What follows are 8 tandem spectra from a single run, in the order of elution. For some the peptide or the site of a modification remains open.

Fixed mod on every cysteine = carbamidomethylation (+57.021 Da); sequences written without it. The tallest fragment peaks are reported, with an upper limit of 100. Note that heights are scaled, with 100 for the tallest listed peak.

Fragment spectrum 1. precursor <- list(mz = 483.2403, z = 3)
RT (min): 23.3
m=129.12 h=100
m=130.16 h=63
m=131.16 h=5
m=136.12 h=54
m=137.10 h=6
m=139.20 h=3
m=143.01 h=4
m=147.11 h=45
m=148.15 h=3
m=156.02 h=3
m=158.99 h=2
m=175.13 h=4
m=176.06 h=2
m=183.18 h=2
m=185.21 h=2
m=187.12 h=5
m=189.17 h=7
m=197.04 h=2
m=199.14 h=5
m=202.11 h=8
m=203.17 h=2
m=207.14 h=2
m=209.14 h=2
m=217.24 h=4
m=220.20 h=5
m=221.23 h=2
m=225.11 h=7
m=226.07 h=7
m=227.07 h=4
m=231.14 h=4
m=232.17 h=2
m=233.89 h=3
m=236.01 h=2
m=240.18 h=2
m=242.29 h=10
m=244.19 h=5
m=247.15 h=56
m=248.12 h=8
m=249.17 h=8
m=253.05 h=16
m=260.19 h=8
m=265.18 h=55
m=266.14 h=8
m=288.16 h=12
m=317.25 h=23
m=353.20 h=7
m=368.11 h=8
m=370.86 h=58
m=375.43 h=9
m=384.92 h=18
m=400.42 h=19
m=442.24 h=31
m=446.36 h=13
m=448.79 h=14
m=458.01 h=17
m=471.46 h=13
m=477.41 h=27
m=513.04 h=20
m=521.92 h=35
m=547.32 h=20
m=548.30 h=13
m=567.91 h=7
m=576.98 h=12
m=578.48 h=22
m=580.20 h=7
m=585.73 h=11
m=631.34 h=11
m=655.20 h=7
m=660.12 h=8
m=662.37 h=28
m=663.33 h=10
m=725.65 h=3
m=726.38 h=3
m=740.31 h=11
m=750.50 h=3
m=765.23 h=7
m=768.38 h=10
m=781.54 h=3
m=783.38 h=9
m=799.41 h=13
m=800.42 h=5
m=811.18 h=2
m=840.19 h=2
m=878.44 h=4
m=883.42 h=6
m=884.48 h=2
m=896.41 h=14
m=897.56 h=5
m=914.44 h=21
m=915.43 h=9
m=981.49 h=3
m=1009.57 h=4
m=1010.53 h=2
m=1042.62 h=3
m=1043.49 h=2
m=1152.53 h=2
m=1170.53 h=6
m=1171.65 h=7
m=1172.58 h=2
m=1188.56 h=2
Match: EYLKDHDTEGLK, 0.99
Matched intensity: 56%
Peak identities: 129.12 (y1-18) | 136.12 (Imm-Y) | 147.11 (y1) | 242.29 (y2-18) | 260.19 (y2) | 265.18 (a2) | 317.25 (y3) | 384.92 (b6-18^2+) | 400.42 (y7^2+) | 442.24 (b7-18^2+) | 446.36 (y4) | 448.79 (y8-18^2+) | 458.01 (y8^2+) | 477.41 (precursor-18^3+) | 521.92 (y9^2+) | 547.32 (y5) | 578.48 (y10^2+) | 585.73 (b10-18^2+) | 631.34 (b5-18) | 662.37 (y6) | 663.33 (y6 isotope) | 768.38 (b6-18) | 799.41 (y7) | 800.42 (y7 isotope) | 883.42 (b7-18) | 884.48 (b7-18 isotope) | 896.41 (y8-18) | 897.56 (y8-18 isotope) | 914.44 (y8) | 915.43 (y8 isotope) | 1042.62 (y9) | 1043.49 (y9 isotope) | 1170.53 (b10-18) | 1188.56 (b10)

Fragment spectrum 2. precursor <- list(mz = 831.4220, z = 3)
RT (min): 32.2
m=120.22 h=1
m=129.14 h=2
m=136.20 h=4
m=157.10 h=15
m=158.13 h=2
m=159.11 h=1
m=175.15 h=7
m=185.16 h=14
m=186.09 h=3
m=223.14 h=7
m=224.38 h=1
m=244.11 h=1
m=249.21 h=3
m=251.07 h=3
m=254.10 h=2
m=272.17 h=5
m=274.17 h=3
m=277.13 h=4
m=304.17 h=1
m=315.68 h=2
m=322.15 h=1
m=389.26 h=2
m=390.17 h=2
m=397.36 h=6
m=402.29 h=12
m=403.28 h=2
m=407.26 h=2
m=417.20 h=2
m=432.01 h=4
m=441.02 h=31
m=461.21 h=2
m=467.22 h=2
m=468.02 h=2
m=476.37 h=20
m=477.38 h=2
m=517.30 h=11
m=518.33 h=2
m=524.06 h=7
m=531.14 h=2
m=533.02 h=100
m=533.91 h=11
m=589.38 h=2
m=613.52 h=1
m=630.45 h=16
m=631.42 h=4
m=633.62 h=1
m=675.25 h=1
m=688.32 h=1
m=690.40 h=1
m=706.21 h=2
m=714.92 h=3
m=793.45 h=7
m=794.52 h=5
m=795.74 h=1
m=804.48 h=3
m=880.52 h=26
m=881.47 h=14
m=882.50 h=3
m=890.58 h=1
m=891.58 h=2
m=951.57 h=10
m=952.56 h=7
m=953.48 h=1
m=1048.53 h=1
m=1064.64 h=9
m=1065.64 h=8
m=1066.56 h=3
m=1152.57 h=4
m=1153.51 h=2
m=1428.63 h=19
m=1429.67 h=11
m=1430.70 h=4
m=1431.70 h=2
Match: unassigned

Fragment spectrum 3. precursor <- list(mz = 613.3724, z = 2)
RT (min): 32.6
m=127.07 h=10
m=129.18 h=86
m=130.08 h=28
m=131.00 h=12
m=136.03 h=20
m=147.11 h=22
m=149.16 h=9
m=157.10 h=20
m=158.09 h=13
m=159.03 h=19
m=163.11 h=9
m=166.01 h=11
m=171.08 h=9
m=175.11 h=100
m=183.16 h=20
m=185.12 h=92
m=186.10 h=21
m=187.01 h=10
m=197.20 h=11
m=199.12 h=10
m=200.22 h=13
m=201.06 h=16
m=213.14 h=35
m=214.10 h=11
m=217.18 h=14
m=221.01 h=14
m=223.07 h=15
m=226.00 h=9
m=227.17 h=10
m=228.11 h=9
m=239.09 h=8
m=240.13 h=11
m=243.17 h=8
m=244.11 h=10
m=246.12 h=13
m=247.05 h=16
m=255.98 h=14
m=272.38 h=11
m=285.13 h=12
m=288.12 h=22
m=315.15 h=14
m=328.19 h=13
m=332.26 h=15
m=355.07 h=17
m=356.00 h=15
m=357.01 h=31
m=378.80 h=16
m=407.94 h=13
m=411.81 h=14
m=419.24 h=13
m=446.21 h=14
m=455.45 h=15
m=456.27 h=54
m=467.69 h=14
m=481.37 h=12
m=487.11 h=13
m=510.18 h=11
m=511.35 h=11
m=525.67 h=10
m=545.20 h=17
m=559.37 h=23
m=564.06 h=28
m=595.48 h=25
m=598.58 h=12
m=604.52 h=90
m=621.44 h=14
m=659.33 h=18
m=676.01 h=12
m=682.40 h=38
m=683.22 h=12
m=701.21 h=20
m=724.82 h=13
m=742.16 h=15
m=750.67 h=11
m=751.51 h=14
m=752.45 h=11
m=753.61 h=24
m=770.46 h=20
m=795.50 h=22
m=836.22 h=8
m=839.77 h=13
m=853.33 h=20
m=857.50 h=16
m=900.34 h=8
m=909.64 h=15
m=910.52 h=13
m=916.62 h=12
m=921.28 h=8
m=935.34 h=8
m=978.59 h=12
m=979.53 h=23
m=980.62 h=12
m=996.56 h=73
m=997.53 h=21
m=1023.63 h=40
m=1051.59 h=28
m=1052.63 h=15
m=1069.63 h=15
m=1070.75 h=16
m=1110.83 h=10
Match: RVAQVALEIAR, 0.50; VLSNLSRPLAR, 0.25; something else, 0.25
More than one peptide fits the precursor and some of the fragments.
Peak identities for the first candidate: 129.18 (a1) | 157.10 (y1-18) | 175.11 (y1) | 239.09 (b2-17) | 246.12 (y2) | 455.45 (b4) | 604.52 (precursor-18^2+) | 1051.59 (b10) | 1052.63 (b10 isotope) | 1069.63 (y10)

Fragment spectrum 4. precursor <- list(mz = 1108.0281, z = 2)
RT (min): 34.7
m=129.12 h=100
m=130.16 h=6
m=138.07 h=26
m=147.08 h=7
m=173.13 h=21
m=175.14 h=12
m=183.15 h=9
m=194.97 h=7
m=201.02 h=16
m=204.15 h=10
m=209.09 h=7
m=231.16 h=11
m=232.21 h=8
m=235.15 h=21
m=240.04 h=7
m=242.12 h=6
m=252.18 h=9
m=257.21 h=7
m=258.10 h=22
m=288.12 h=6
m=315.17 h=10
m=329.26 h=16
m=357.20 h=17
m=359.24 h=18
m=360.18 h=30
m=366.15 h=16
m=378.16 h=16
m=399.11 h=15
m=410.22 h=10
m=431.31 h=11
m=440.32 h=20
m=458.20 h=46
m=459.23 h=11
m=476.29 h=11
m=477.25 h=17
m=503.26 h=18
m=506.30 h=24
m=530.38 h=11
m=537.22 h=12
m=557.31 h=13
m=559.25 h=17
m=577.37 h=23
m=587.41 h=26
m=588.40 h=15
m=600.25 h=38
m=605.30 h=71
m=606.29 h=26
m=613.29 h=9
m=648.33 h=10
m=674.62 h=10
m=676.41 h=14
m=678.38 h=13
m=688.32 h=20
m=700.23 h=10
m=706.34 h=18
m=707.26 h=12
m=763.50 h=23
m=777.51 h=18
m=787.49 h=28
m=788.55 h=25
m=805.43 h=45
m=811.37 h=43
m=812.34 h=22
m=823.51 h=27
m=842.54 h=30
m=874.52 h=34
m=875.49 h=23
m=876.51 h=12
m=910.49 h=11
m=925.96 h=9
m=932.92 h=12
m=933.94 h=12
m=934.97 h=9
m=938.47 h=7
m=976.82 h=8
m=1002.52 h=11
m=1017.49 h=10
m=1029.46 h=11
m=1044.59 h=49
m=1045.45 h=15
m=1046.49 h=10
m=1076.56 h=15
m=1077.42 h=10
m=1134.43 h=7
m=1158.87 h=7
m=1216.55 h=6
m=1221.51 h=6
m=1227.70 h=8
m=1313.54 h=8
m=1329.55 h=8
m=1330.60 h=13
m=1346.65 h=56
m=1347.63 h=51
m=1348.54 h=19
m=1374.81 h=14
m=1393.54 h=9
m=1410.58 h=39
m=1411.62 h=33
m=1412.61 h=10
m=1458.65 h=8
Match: SIKETFVPPTNHTYPHM(ox)EA, 0.99
Matched intensity: 27%
Peak identities: 173.13 (a2) | 183.15 (b2-18) | 201.02 (b2 or y2-18) | 329.26 (b3) | 366.15 (y3) | 440.32 (b4-18) | 458.20 (b4) | 459.23 (b4 isotope) | 503.26 (y4) | 559.25 (b5) | 600.25 (y5) | 678.38 (a6) | 688.32 (b6-18) | 706.34 (b6) | 777.51 (a7) | 787.49 (b7-18) | 805.43 (b7) | 874.52 (a8) | 1216.55 (y10) | 1313.54 (y11) | 1393.54 (y12-17) | 1410.58 (y12) | 1411.62 (y12 isotope)

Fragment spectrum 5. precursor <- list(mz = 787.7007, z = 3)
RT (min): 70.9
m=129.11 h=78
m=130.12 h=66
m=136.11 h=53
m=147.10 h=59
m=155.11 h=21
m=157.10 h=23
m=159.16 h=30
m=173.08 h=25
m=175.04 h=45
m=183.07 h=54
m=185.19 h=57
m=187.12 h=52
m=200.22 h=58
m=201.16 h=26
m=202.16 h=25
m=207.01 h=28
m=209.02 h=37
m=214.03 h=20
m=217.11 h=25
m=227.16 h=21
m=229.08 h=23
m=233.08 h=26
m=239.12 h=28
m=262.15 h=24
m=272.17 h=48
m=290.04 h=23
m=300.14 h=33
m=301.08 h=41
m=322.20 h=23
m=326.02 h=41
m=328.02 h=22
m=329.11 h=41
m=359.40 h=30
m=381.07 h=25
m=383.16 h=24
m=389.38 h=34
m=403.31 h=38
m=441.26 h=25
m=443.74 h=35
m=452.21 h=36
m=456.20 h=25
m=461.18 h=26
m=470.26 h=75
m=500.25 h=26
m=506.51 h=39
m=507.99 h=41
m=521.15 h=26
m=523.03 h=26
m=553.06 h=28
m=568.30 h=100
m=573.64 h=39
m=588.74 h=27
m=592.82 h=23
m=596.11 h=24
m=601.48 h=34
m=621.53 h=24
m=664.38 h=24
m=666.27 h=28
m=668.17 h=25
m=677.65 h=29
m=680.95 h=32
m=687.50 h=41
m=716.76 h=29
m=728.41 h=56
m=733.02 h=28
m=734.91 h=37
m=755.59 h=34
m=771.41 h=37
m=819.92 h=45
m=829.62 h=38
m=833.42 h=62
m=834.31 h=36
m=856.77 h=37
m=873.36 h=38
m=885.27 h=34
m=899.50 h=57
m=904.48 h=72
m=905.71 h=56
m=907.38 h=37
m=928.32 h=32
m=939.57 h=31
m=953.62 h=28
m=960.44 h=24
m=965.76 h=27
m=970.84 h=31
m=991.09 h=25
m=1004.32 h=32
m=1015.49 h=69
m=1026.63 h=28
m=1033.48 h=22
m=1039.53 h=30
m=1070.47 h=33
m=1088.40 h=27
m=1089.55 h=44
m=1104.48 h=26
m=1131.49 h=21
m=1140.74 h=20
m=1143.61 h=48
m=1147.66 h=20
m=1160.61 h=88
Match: QGDPLDTETMIGAQASNDQLEK, 0.90
Matched intensity: 15%
Peak identities: 129.11 (y1-18) | 147.10 (y1) | 301.08 (b3) | 389.38 (y3) | 500.25 (y4-17) | 601.48 (b11^2+) | 833.42 (y7) | 834.31 (y7 isotope) | 904.48 (y8) | 1088.40 (b10 or y20^2+) | 1160.61 (y11)

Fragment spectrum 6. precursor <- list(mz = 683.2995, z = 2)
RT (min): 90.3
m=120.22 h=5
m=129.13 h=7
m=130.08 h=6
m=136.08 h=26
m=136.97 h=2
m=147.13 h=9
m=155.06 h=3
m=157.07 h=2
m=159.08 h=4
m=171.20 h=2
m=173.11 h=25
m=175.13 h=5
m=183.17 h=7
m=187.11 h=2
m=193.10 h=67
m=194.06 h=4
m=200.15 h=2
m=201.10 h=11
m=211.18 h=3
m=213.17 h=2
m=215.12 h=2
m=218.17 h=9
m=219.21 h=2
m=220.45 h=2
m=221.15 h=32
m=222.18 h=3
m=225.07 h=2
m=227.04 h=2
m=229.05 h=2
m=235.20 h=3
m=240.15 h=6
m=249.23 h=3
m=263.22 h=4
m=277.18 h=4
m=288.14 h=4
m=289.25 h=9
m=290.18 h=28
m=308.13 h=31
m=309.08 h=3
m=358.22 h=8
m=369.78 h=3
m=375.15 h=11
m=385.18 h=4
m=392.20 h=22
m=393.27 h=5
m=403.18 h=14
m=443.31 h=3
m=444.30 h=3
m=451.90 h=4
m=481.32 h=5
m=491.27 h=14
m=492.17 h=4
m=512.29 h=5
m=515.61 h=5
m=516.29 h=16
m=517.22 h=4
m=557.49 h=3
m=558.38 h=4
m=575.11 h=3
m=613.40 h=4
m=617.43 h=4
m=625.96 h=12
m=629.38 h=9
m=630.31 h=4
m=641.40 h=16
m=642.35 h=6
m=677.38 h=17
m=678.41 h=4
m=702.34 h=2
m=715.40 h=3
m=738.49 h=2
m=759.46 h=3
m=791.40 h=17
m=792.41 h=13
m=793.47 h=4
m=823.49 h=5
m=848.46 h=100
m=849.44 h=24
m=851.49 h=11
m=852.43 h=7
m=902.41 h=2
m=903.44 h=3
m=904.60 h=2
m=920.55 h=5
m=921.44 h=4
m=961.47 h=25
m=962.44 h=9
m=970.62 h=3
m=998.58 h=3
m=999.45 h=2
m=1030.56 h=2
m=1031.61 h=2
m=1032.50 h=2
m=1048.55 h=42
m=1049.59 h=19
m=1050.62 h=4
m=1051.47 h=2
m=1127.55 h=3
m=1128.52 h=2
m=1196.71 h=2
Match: YLADQPDTDGDR, 0.30; something else, 0.70
Peak identities: 157.07 (y1-18) | 175.13 (y1) | 249.23 (a2) | 277.18 (b2) | 290.18 (y2) | 903.44 (y8)

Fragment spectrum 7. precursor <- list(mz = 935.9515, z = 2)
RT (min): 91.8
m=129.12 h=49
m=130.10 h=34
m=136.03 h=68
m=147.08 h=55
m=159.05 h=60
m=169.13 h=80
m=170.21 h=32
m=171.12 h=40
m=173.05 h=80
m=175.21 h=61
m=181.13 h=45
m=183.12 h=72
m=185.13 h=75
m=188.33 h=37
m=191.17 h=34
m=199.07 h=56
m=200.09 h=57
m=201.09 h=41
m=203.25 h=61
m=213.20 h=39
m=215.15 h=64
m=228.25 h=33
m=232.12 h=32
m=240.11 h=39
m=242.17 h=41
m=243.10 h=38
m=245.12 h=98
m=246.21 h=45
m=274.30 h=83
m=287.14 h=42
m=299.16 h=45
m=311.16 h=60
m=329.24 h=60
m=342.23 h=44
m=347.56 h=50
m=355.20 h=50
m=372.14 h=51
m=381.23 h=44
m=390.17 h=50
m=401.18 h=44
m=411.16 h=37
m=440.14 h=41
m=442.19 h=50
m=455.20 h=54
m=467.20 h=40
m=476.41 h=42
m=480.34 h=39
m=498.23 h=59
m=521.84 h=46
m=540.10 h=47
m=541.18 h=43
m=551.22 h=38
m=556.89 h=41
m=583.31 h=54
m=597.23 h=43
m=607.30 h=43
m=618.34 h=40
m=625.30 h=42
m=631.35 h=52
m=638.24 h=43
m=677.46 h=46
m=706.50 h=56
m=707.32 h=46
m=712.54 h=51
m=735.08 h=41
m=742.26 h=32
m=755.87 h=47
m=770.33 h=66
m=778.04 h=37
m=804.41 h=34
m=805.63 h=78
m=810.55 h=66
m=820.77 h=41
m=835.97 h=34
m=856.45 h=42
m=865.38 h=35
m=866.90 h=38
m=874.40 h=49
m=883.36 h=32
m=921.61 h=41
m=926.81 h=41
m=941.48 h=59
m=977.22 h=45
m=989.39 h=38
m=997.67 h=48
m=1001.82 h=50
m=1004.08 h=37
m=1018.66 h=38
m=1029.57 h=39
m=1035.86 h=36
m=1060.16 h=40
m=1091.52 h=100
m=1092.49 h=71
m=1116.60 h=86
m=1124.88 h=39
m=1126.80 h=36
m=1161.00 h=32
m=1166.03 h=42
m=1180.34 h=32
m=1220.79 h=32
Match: IEFDSYSPDEIVEISK, 0.80; something else, 0.20
Peak identities: 136.03 (Imm-Y) | 147.08 (y1) | 215.15 (a2) | 390.17 (b3) | 476.41 (y4) | 926.81 (precursor-18^2+) | 1029.57 (y9) | 1116.60 (y10)

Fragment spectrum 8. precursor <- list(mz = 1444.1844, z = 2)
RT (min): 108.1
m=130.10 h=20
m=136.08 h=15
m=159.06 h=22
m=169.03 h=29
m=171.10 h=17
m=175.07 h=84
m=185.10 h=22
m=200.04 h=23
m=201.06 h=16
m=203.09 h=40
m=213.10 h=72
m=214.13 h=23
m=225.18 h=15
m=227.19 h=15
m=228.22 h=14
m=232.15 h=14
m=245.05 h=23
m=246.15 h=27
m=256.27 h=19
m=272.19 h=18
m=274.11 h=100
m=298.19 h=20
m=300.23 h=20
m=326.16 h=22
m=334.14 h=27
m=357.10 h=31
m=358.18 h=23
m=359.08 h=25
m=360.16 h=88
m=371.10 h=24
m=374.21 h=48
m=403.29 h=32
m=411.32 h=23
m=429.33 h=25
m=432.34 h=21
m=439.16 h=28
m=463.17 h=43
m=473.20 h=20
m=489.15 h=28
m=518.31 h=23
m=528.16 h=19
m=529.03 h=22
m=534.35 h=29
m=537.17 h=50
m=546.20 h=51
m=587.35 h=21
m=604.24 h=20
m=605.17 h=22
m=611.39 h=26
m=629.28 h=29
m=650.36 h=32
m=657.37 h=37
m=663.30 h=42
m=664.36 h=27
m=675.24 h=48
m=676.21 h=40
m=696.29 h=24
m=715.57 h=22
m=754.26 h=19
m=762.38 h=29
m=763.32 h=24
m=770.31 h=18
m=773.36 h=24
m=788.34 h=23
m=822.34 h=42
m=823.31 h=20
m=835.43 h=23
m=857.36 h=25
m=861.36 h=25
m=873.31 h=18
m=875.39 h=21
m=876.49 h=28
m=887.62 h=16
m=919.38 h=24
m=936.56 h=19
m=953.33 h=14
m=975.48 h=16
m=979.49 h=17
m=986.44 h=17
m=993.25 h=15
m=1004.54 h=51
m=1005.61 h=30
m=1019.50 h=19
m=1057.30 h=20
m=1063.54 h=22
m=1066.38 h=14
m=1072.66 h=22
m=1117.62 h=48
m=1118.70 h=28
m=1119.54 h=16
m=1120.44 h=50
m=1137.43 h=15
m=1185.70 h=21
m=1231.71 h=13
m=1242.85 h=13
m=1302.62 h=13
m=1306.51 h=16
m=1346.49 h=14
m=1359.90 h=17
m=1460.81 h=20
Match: LMPDFWEFPTVSM(ox)GLGPMNAIYQAR, 0.98
Matched intensity: 20%
Peak identities: 136.08 (Imm-Y) | 159.06 (Imm-W) | 175.07 (y1) | 245.05 (b2) | 246.15 (y2) | 357.10 (y3-17) | 374.21 (y3) | 439.16 (b4-18) | 537.17 (y4) | 604.24 (b5) | 650.36 (y5) | 762.38 (a6) | 835.43 (y7) | 919.38 (b7) | 1063.54 (y9) | 1066.38 (b8) | 1120.44 (y10)

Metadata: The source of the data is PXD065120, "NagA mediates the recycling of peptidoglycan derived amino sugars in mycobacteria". The biological material was derived from Mycolicibacterium smegmatis. Sample conditions: material: whole cells; medium: Middlebrook 7H9; time: mid-exponential phase (OD600 0.8); genotype: nagA deletion mutant. Digestion protease: trypsin. Analysis was carried out on Orbitrap Fusion. Fragment m/z values are accurate only to about 0.5.